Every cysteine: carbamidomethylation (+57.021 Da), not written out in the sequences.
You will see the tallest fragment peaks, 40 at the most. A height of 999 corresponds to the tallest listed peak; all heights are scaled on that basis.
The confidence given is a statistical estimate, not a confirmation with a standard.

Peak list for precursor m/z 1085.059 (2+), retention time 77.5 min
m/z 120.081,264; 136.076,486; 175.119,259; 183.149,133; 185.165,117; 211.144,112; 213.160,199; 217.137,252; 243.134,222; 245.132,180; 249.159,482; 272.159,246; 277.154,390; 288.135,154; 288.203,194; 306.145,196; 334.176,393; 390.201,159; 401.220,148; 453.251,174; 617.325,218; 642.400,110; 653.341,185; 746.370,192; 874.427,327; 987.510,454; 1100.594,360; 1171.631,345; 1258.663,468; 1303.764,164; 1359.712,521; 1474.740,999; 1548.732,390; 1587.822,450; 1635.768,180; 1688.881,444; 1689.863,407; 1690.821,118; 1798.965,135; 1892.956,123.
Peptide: YLGFTIDTSALLQEAEEIR
Probability correct: 0.99
Modified residues: none
Elemental formula: C97H153N23O33
Monoisotopic mass: 2168.1001 Da
Matched intensity: 72%
Bonds covered: 15 of 18
Measured neutral mass: 2168.103 Da
Ions assigned: {"1474.740": "y13", "1359.712": "y12", "136.076": "imm. Y", "249.159": "a2", "1258.663": "y11", "987.510": "y8", "1587.822": "y14", "1688.881": "y15", "334.176": "b3", "277.154": "b2", "1100.594": "y9", "1171.631": "y10", "874.427": "y7", "120.081": "imm. F", "175.119": "y1", "272.159": "int(SAL)", "243.134": "int(EI)", "617.325": "y5", "306.145": "int(GFT)", "288.203": "y2", "746.370": "y6", "288.135": "int(GFT-H2O)", "1892.956": "y17"}

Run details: Recorded for this sample: organism: Metallosphaera javensis and Candidatus Micrarchaeota ARM-1; material: whole cells; treatment: co-culture with symbiont ARM-1. The sample was digested using trypsin. Instrument used: Orbitrap Exploris 480. Fragmentation used: HCD.